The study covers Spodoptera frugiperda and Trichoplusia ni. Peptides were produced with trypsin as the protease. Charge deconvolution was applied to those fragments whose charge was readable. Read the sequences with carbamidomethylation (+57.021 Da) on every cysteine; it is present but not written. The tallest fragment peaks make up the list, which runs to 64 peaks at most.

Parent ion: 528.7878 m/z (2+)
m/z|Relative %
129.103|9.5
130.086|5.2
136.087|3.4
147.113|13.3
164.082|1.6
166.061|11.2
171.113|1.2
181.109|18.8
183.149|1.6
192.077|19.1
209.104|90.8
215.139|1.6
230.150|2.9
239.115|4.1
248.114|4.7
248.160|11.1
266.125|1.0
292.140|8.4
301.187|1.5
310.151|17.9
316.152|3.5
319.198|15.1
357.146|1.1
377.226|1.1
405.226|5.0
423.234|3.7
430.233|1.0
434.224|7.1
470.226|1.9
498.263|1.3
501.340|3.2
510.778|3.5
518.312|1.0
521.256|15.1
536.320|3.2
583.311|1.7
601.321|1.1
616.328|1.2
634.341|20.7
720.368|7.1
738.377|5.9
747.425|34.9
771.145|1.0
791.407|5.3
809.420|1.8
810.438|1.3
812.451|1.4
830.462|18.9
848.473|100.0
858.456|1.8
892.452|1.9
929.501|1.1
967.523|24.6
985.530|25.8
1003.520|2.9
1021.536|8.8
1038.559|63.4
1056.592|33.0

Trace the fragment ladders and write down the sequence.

Converting the precursor at m/z 528.7878 (2+) to neutral mass gives 1055.561 Da.

y series from the C-terminal end, starting value H2O + H+ (19.018):
y1 147.113: +128.095 = K
y2 248.160: +101.047 = T
y3 319.198: +71.038 = A
y4 434.224: +115.026 = D
y5 521.256: +87.032 = S
y6 634.341: +113.085 = L/I
y7 747.425: +113.084 = L/I
y8 848.473: +101.048 = T
y9 985.530: +137.057 = H
From the last y ion to the whole peptide (MH+): 71.04 = A

The b-ion series, read from the N-terminus, with a start of 1.007 (one proton):
b2 209.104: +208.097 = possibly A + H (order not shown)
b3 310.151: +101.047 = T
b4 423.234: +113.083 = L/I
b5 536.320: +113.086 = L/I
b7 738.377: +202.057 = possibly D + S (order not shown)
b8 809.420: +71.043 = A
Beyond the last b ion, up to the whole peptide (MH+, less water): 229.14 = possibly K + T (order not shown)

Match: AHTILSDATK, calculated mass 1055.561 Da. These steps cannot tell L from I.

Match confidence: 0.99
What each peak is:
129.10: y1-H2O
130.09: y1-NH3
147.11: y1
181.11: a2
209.10: b2
215.14: int(TI)
230.15: y2-H2O
239.12: int(HT)
248.16: y2
292.14: b3-H2O
301.19: y3-H2O
310.15: b3
316.15: int(LSD)
319.20: y3
405.23: b4-H2O
423.23: b4
434.22: y4
518.31: b5-H2O
521.26: y5
536.32: b5
616.33: y6-H2O
634.34: y6
720.37: b7-H2O
738.38: b7
747.43: y7
791.41: b8-H2O
809.42: b8
830.46: y8-H2O
848.47: y8
892.45: b9-H2O
967.52: y9-H2O
985.53: y9